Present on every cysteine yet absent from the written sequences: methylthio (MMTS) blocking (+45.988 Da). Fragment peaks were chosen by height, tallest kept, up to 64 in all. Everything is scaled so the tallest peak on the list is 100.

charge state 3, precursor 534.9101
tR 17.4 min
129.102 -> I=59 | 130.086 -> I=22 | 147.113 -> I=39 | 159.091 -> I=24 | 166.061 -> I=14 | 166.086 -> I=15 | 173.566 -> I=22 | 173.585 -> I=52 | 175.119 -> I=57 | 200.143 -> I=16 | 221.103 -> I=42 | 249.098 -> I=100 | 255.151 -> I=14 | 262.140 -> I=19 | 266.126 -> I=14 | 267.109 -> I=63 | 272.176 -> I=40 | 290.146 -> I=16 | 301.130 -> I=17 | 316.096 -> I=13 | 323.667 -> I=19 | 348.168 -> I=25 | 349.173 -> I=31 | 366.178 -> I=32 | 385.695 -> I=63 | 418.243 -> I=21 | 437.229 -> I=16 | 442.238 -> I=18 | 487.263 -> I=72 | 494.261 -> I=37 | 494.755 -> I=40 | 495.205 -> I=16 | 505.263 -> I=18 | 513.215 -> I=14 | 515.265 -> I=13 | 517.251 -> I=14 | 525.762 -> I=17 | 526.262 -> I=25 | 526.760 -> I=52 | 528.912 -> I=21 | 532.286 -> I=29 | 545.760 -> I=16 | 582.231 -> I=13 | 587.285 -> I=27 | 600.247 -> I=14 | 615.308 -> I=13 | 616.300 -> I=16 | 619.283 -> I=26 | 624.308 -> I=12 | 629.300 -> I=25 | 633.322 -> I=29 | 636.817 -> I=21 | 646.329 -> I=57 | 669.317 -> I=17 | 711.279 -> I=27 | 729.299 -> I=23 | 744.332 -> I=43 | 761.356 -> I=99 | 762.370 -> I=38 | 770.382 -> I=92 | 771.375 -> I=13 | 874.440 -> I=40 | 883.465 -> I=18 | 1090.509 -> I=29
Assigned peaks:
249.098 b2-H2O
761.356 y6
267.109 b2
175.119 y1
646.329 y5
744.332 y6-NH3
874.440 y7
366.178 b3
532.286 y4
1090.509 y9
711.279 b6-H2O
619.283 y10++
629.300 y5-NH3
348.168 b3-H2O
729.299 b6
528.912 prec-H2O+++
418.243 y3
323.667 y5++
545.760 y9++
495.205 b4-H2O
290.146 y2
513.215 b4
600.247 b5
515.265 y4-NH3
582.231 b5-H2O
First choice: EHVM(+15.99)SEIDNNKDR
Posterior probability: 99%
Competing matches: n/a
Modified residues: oxidation on M4; Calculated mass: 1601.7104 Da; Bond coverage: 11 of 12; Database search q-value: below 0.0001; Source protein: Nucleobindin-2 (Nucb2, P81117); Location: 299-311; Order not shown by the fragments: E1-H2

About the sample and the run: Sample from Mus musculus. The sample: material: lacrimal gland; strain: BALB/c; health: healthy control; time: 38 weeks of age; extract: urea lysate, S-Trap tryptic digest. Peptides were generated by digestion with trypsin. Recorded with HCD fragmentation (instrument: Orbitrap Fusion ETD).